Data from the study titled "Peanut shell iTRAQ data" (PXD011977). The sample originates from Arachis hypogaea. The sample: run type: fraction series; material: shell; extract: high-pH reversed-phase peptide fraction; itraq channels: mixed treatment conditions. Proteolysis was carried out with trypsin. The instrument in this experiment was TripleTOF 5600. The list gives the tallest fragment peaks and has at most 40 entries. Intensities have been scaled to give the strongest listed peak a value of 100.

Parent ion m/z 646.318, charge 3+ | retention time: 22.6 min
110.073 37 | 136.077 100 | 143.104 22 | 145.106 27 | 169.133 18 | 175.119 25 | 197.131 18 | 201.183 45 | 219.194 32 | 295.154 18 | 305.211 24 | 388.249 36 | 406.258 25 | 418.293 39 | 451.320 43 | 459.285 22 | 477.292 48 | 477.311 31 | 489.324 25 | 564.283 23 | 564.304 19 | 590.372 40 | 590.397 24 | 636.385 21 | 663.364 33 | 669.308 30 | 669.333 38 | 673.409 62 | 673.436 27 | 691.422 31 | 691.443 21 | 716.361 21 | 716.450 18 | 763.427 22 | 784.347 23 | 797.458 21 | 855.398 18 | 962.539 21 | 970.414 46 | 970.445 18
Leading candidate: [+304.2054]-TALTYIDADGNWHR
Match probability: 0.70
Other possibilities: [+304.2054]-TAITYIDADGNWHR - 0.30
Mass alone cannot separate the I and L versions.
Peak annotations for the first candidate: [(136.077, "Imm-Y"), (673.409, "b4-H2O"), (477.292, "b2"), (970.414, "y8"), (590.372, "b3"), (669.333, "y5"), (110.073, "Imm-H"), (691.422, "b4"), (175.119, "y1"), (406.258, "b1"), (305.211, "whole tag"), (784.347, "y6"), (459.285, "b2-H2O"), (295.154, "y2-NH3"), (855.398, "y7")]